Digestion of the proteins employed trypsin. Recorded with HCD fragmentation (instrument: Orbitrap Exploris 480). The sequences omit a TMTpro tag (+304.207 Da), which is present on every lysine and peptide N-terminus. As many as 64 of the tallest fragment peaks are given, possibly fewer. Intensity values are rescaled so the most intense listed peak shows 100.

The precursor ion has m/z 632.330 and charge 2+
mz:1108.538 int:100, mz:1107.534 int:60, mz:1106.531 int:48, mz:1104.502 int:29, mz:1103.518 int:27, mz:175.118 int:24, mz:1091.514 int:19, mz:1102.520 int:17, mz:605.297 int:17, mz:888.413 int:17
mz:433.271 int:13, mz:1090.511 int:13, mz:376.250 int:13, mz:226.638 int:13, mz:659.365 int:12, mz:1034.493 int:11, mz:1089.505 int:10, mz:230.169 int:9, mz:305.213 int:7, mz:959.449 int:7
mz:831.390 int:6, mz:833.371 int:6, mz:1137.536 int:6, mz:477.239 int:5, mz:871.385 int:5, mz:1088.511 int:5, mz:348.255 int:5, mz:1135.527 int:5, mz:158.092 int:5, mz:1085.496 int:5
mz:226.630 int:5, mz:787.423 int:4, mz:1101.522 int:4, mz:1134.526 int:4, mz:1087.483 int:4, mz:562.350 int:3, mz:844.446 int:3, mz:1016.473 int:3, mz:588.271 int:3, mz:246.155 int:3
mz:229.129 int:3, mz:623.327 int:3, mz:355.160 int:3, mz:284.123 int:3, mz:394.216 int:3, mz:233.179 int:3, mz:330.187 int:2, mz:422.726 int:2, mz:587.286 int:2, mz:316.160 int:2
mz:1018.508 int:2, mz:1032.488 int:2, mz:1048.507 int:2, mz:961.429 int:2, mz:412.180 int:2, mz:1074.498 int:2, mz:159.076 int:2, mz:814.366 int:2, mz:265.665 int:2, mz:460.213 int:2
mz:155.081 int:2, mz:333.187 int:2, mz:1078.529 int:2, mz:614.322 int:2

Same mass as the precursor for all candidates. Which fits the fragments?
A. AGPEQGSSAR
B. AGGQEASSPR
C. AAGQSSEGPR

A, sequence AGPEQGSSAR.

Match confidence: 0.99
Identified fragments: 175.118 y1; 246.155 y2; 333.187 y3; 477.239 y5; 605.297 y6; 831.390 y8; 888.413 y9; 376.250 b1; 433.271 b2; 659.365 b4; 787.423 b5; 844.446 b6; 1018.508 b8; 158.092 y1-NH3; 229.129 y2-NH3; 316.160 y3-NH3; 460.213 y5-NH3; 587.286 y6-H2O; 588.271 y6-NH3; 814.366 y8-NH3; 871.385 y9-NH3; 348.255 a1; 623.327 prec-H2O²⁺; 284.123 int. GPE; 355.160 int. PEQ; 412.180 int. GPEQ; 305.213 whole tag